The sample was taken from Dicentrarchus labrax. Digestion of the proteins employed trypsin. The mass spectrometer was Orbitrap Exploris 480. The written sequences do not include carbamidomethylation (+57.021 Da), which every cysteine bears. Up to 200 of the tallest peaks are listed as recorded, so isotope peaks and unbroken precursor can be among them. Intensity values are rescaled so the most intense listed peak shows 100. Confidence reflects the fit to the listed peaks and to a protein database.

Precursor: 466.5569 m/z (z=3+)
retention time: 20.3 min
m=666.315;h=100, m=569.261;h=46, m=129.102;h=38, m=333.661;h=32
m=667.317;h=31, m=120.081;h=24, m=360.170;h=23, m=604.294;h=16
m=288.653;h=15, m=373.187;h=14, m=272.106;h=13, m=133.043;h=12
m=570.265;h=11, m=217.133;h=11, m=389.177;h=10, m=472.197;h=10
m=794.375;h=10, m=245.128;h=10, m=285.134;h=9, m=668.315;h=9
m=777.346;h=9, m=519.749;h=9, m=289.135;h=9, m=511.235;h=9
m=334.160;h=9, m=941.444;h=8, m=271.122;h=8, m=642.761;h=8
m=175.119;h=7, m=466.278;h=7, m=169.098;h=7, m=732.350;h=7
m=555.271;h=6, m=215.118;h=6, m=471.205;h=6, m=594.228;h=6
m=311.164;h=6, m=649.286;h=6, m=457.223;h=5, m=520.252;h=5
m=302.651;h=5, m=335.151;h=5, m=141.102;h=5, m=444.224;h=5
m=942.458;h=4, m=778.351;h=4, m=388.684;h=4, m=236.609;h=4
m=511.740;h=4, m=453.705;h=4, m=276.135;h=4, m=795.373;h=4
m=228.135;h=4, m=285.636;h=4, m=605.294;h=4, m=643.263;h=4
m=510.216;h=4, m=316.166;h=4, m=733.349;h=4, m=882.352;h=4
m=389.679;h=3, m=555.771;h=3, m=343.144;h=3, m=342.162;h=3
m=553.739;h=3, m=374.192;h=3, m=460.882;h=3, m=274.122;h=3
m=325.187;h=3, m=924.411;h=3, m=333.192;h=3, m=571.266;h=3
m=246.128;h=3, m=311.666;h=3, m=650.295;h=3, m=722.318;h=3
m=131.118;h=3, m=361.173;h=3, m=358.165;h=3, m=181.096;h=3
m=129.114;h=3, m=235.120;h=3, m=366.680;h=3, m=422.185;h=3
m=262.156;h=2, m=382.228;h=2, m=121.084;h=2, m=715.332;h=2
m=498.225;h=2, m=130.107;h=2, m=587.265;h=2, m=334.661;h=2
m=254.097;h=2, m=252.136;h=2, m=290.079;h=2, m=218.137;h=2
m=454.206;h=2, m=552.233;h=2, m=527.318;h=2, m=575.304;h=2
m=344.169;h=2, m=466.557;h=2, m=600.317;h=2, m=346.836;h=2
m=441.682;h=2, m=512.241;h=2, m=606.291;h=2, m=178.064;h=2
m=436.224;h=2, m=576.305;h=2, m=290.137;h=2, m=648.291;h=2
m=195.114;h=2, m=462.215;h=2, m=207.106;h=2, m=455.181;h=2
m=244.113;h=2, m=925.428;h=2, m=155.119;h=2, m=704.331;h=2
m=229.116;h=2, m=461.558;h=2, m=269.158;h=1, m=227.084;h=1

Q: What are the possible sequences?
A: CKAPFQPPHCR (prob. 0.99)

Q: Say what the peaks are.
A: 120.081 F immonium; 121.084 F immonium isotope; 129.114 R immonium; 133.043 a1; 141.102 internal AP-CO; 169.098 internal AP; 175.119 y1; 195.114 internal PP; 217.133 internal PF-CO; 218.137 internal PF-CO isotope; 229.116 b4 2+; 235.120 internal PH; 236.609 y3 2+; 245.128 internal PF; 271.122 b2-H2O; 272.106 b2-NH3; 276.135 internal FQ; 285.134 y4 2+; 285.636 y4 2+ isotope; 289.135 b2; 290.137 b2 isotope; 302.651 b5 2+; 316.166 internal APF; 333.661 y5 2+; 334.160 y5 2+ isotope; 334.661 y5 2+ 2nd isotope; 335.151 y2; 342.162 b3-H2O; 343.144 b3-NH3; 346.836 y8 3+; 358.165 b6-NH3 2+; 360.170 b3; 361.173 b3 isotope; 366.680 b6 2+; 373.187 internal PFQ; 374.192 internal PFQ isotope; 389.177 y6-NH3 2+; 389.679 y6-NH3 2+ isotope; 444.224 internal APFQ; 455.181 y3-NH3; 457.223 b4; 460.882 precursor-NH3 3+; 466.557 precursor 3+; 511.235 y8-NH3 2+; 511.740 y8-NH3 2+ isotope; 512.241 y8-NH3 2+ 2nd isotope; 519.749 y8 2+; 520.252 y8 2+ isotope; 552.233 y4-NH3; 555.271 y9 2+; 555.771 y9 2+ isotope; 569.261 y4; 570.265 y4 isotope; 571.266 y4 2nd isotope; 587.265 b5-NH3; 604.294 b5; 605.294 b5 isotope; 649.286 y5-NH3; 650.295 y5-NH3 isotope; 666.315 y5; 667.317 y5 isotope; 668.315 y5 2nd isotope; 715.332 b6-NH3; 732.350 b6; 733.349 b6 isotope; 777.346 y6-NH3; 778.351 y6-NH3 isotope; 794.375 y6; 795.373 y6 isotope; 924.411 y7-NH3; 941.444 y7